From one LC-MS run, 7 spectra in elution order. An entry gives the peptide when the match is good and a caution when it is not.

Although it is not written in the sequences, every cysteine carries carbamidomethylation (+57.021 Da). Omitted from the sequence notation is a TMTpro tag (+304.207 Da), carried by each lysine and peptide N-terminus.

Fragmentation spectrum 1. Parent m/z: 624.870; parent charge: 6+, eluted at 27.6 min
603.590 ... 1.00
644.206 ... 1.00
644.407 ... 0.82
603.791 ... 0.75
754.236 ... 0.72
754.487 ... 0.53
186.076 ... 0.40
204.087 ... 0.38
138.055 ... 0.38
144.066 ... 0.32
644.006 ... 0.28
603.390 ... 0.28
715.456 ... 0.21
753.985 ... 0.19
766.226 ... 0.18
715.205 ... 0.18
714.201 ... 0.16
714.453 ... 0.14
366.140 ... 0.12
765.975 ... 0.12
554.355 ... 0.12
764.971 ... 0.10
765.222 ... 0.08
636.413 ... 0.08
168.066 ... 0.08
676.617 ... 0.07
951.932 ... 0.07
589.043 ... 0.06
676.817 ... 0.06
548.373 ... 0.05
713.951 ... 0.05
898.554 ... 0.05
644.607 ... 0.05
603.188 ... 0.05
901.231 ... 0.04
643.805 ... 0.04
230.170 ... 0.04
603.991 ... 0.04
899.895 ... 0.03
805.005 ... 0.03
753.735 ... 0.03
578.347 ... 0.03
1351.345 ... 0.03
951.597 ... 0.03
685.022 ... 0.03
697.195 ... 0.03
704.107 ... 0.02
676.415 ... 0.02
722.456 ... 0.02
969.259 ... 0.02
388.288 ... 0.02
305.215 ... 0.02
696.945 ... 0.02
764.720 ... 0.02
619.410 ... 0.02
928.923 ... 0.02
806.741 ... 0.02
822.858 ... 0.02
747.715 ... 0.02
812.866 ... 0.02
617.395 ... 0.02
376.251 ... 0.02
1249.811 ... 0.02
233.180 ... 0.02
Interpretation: ATTPKPQKPTKAPK plus O-linked sugar of composition HexNAc2Hex2 (+730.264 Da), site not determined [0.90]
Fragment assignments: y2 at 548.37, y3 at 619.41, y6 at 1249.81, y9 3+ at 636.41, y11 3+ at 812.87, b1 at 376.25, b3 at 578.35, b5 2+ at 554.36, b8 3+ at 589.04, b12 3+ at 822.86, oxonium HexNAc fragment at 138.06, oxonium HexNAc fragment at 144.07, oxonium HexNAc-2H2O at 168.07, oxonium HexNAc-H2O at 186.08, oxonium HexNAc at 204.09, oxonium HexHexNAc at 366.14, Y0 5+ at 603.59, Y1 5+ at 644.21, Y0 4+ at 754.24, Y1 4+ at 805.01, tag ion at 305.22, Y0 5+ M+1 at 603.79, Y0 5+ M+2 at 603.99, Y1 5+ M+1 at 644.41, Y1 5+ M+2 at 644.61, Y0 4+ M+1 at 754.49

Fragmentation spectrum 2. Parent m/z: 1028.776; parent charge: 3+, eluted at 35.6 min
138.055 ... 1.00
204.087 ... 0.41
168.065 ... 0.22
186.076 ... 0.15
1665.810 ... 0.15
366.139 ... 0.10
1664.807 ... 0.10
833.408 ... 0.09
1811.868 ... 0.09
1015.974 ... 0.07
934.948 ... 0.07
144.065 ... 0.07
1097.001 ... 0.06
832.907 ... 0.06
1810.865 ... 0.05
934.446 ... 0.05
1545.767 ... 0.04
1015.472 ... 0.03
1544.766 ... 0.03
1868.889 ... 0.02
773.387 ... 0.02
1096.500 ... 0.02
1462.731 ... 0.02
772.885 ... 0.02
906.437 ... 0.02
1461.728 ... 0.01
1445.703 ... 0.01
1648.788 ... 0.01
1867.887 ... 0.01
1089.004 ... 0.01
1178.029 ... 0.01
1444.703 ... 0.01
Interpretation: unknown

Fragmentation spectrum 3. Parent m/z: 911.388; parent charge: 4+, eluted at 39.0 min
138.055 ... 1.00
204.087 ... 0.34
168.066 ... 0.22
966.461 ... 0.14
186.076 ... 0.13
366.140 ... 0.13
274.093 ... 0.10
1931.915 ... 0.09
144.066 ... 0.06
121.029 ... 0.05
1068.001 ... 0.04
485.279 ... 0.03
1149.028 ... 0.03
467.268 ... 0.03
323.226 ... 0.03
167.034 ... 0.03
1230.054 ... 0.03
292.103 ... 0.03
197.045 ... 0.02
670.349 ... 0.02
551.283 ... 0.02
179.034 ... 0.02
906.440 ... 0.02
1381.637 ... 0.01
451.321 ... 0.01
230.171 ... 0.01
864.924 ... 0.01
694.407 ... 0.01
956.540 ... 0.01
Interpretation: no reliable match

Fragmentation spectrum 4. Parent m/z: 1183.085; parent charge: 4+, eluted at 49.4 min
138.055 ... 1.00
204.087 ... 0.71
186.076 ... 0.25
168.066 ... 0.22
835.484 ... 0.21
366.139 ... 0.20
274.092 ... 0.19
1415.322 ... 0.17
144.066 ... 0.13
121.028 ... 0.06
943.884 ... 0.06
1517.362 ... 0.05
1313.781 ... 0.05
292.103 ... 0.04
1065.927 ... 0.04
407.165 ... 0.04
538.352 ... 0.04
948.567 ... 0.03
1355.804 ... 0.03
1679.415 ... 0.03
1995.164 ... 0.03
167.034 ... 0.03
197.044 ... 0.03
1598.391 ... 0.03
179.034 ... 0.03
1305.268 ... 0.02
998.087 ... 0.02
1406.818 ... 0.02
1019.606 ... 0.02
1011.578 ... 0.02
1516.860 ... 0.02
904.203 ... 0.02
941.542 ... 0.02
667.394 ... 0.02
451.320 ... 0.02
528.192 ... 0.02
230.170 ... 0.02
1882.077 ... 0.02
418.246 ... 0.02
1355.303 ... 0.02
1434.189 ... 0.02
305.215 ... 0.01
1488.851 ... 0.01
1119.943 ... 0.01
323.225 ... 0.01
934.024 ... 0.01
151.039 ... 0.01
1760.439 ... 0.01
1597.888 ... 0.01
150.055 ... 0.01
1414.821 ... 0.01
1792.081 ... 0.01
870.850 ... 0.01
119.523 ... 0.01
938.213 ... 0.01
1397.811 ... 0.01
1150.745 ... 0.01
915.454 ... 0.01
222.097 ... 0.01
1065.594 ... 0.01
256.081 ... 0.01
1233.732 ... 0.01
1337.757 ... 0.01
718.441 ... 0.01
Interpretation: TQLAKNETLALPAESK carrying about 2102 Da of N-glycan of unsettled composition, taking the precursor as the M+1 isotope peak [0.90]
Fragment assignments: y1 at 451.32, y2 at 538.35, y3 at 667.39, y5 at 835.48, y5 2+ at 418.25, y6 at 948.57, y7 at 1019.61, y9 at 1233.73, b4 at 718.44, b5 at 1150.75, b11 at 1792.08, oxonium HexNAc fragment at 138.06, oxonium HexNAc fragment at 144.07, oxonium HexNAc-2H2O at 168.07, oxonium HexNAc-H2O at 186.08, oxonium HexNAc at 204.09, oxonium HexHexNAc at 366.14, oxonium Hex2HexNAc at 528.19, Y1 3+ at 943.88, Y2 3+ at 1011.58, Y3 3+ at 1065.59, Y0 2+ at 1313.78, Y1 2+ at 1415.32, Y2 2+ at 1516.86, Y3 2+ at 1597.89, tag ion at 305.22, Y3 3+ M+1 at 1065.93, Y2 2+ M+1 at 1517.36, Y3 2+ M+1 at 1598.39

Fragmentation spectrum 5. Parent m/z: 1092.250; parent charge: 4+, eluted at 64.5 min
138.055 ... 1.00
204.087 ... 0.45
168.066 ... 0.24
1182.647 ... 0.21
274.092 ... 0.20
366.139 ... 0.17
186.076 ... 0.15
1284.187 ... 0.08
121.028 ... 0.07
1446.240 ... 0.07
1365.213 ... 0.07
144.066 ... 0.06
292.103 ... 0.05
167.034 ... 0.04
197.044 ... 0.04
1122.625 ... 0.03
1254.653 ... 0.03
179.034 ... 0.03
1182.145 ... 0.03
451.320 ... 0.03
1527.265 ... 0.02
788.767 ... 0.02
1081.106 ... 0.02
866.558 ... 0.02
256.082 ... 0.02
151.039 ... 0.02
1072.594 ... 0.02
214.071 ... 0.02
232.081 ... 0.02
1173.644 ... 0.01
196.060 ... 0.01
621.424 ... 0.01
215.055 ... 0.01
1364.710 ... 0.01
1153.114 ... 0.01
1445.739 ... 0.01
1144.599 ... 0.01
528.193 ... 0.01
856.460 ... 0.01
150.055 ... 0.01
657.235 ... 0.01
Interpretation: unidentified

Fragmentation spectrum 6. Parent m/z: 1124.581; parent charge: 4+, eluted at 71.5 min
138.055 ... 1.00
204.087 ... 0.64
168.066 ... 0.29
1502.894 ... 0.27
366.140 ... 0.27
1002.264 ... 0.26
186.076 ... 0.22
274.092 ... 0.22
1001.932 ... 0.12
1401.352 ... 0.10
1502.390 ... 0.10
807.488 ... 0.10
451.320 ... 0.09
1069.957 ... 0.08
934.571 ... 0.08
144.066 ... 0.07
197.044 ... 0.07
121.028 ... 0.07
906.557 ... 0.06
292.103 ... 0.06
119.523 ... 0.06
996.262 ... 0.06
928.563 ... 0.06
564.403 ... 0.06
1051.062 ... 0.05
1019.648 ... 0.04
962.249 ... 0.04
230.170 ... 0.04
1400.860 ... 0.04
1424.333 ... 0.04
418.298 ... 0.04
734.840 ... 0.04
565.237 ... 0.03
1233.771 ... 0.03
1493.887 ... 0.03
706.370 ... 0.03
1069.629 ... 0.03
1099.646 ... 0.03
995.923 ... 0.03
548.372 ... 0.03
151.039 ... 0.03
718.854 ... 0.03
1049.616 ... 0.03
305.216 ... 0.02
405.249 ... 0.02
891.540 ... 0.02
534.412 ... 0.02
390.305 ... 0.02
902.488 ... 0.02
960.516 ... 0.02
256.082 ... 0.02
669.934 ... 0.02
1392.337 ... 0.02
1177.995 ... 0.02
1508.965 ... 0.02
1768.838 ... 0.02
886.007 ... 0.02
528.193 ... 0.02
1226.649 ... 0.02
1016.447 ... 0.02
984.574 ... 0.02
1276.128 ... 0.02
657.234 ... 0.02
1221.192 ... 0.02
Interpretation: IFLKEVNDTLLVNELK, glycosylated (about 1695 Da of glycan, composition uncertain) [0.90]
Fragment assignments: y1 at 451.32, y2 at 564.40, y4 at 807.49, y5 at 906.56, y6 at 1019.65, y8 at 1233.77, b1 at 418.30, b6 2+ at 669.93, b10 2+ at 891.54, a1 at 390.31, oxonium HexNAc fragment at 138.06, oxonium HexNAc fragment at 144.07, oxonium HexNAc-2H2O at 168.07, oxonium HexNAc-H2O at 186.08, oxonium HexNAc at 204.09, oxonium NeuAc-H2O at 274.09, oxonium NeuAc at 292.10, oxonium HexHexNAc at 366.14, oxonium Hex2HexNAc at 528.19, oxonium HexHexNAcNeuAc at 657.23, Y1 3+ at 1001.93, Y2 3+ at 1069.63, Y0 2+ at 1400.86, Y1 2+ at 1502.39, tag ion at 305.22, Y1 3+ M+1 at 1002.26, Y2 3+ M+1 at 1069.96, Y0 2+ M+1 at 1401.35, Y1 2+ M+1 at 1502.89

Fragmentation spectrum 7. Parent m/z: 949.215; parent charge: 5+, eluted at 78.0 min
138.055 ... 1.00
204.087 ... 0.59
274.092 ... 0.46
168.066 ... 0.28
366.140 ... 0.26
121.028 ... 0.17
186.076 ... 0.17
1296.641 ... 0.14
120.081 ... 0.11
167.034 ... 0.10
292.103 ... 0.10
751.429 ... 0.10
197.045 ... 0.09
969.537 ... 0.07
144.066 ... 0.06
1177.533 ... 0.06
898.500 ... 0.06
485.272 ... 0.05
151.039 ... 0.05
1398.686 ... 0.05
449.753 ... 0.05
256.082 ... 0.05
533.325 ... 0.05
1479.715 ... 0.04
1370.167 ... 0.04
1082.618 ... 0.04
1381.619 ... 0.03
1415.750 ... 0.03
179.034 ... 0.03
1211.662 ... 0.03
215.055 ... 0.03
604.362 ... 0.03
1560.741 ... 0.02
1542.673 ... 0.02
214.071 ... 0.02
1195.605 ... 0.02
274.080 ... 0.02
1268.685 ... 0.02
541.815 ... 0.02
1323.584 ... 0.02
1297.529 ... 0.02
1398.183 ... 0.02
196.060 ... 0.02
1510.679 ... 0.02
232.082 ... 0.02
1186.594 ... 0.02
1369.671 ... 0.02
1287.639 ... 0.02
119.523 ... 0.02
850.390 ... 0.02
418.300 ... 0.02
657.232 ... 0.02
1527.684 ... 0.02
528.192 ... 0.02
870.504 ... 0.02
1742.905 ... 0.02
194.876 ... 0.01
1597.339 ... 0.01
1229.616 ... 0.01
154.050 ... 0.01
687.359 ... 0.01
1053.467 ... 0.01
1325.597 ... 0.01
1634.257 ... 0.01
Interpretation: LDAFFALEGFPTEPN(HexNAc4Hex5Fuc1NeuAc2)SSSR via the M+2 peak [0.90]
Theoretical neutral mass: 4739.0226 Da
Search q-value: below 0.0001
Source protein: Extracellular superoxide dismutase [Cu-Zn] (SOD3, P08294)
Position in protein: 93-111
Fragment assignments: b1 at 418.30, b2 at 533.33, b3 at 604.36, b4 at 751.43, b5 at 898.50, b6 at 969.54, b7 at 1082.62, b8 at 1211.66, b9 at 1268.69, b10 at 1415.75, b13 at 1742.91, a5 at 870.50, oxonium HexNAc fragment at 138.06, oxonium HexNAc fragment at 144.07, oxonium HexNAc-2H2O at 168.07, oxonium HexNAc-H2O at 186.08, oxonium HexNAc at 204.09, oxonium NeuAc-H2O at 274.09, oxonium NeuAc at 292.10, oxonium HexHexNAc at 366.14, oxonium Hex2HexNAc at 528.19, oxonium HexHexNAcNeuAc at 657.23, Y1 2+ at 1296.64, Y1+Fuc 2+ at 1369.67, Y2 2+ at 1398.18, imm F at 120.08, Y1+Fuc 2+ M+1 at 1370.17, Y2 2+ M+1 at 1398.69

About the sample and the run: Species: Homo sapiens. Guanidine HCl extracts of valve leaflets; reduction, alkylation, trypsin/LysC digestion, C18 cleanup, TMTpro 16plex labelling, HILIC-Z glycopeptide enrichment into 16 fractions; nanoLC C18 on Orbitrap Ascend with HCD-alt-EThcD. Sample details: material: aortic valve leaflet; extract: guanidine HCl extract, glycopeptide enriched (HILIC-Z); multiplexed groups: control valve, noncalcified and calcified regions of diseased valve, pooled reference. Proteins were subjected to digestion with trypsin. The spectra come from Orbitrap Ascend, and fragmentation was by HCD.